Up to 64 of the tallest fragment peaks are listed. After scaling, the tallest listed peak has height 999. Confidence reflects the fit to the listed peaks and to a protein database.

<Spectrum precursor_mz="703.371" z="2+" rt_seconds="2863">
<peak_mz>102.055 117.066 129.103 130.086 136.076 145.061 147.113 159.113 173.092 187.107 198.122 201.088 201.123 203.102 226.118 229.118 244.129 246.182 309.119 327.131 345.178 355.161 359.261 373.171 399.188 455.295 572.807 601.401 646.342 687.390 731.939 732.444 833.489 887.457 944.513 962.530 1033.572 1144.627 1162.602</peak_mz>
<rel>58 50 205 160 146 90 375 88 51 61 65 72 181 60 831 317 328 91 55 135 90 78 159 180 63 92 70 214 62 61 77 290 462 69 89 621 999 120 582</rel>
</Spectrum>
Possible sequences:
* GSVEAETMK(gg)LVK (confidence 0.99)
Mods: a diglycine remnant of ubiquitin on K9
Elemental formula: C59H104N16O21S
Theoretical neutral mass: 1404.7283 Da
Species: Mus musculus
Residues whose order the peaks leave open: G1-S2
Identified fragments:
ion	m/z
y1 +K	147.113
y2 +V	246.182
y3 +L	359.261
y4 +K(gg)	601.401
y5 +M	732.444
y6 +T	833.489
y7 +E	962.530
y8 +A	1033.572
y9 +E	1162.602
b2 +GS	145.061
b3 +V	244.129
b4 +E	373.171
y1-H2O	129.103
y1-NH3	130.086
y7-H2O	944.513
y9-H2O++	572.807
b3-H2O	226.118
b4-H2O	355.161
a2	117.066
a4	345.178
internal SV-CO	159.113
internal EA-CO	173.092
internal SV	187.107
internal EA	201.088
internal VE-CO	201.123
internal VE	229.118
internal K(gg)LV	455.295
immonium E	102.055

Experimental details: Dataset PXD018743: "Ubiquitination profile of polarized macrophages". The specimen is from Mus musculus. The sample: material: macrophages; treatment: vehicle (PBS); extract: K-ε-GG ubiquitin remnant peptide enrichment. Digestion: trypsin. Spectra from Q Exactive, fragmentation method HCD.